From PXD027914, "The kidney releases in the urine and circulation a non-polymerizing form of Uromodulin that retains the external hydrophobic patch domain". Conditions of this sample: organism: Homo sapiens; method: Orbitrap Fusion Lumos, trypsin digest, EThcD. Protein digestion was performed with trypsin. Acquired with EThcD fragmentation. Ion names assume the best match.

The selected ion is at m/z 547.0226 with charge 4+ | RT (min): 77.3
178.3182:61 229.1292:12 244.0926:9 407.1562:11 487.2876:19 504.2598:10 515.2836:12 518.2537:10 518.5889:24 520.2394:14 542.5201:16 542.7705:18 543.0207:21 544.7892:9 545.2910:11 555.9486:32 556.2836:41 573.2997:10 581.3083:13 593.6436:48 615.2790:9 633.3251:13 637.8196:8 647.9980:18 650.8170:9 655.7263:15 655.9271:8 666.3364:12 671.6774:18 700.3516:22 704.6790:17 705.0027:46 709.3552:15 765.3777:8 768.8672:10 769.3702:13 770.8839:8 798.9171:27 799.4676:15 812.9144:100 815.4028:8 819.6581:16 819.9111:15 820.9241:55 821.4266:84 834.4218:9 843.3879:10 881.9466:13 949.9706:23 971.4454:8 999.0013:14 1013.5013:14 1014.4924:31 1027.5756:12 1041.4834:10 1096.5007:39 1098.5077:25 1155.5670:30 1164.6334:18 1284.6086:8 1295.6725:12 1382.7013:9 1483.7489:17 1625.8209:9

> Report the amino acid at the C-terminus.
Arginine [R].

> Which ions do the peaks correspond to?
581.31 -> y10++, 518.25 -> y13+++ +DFE, 555.95 -> y14+++ +I, 593.64 -> y15+++ +L, 648.00 -> y16+++ +Y, 671.68 -> y17+++ +A, 544.79 -> z9++, 573.30 -> z10++ +G, 637.82 -> z11++ +E, 768.87 -> z13++ +DF, 881.95 -> z15++ +LI, 999.00 -> z17++ +AY, 666.34 -> z17+++, 704.68 -> z18+++ +D, 244.09 -> b3 +GDA, 407.16 -> b4 +Y, 520.24 -> b5 +L, 633.33 -> b6 +I, 765.38 -> c7, 1041.48 -> c9 +FE, 1098.51 -> c10 +G, 949.97 -> c17++, 1014.49 -> c18++ +E, 542.52 -> precursor-H2O++++, 542.77 -> precursor-H2O++++ isotope, 543.02 -> precursor-H2O++++ 2nd isotope, 545.29 -> z9++ isotope, 556.28 -> y14+++ isotope, 769.37 -> z13++ isotope

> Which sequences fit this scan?
GDAYLIDFEGEPARPLHER
Certainty: 99%
Other candidates: none close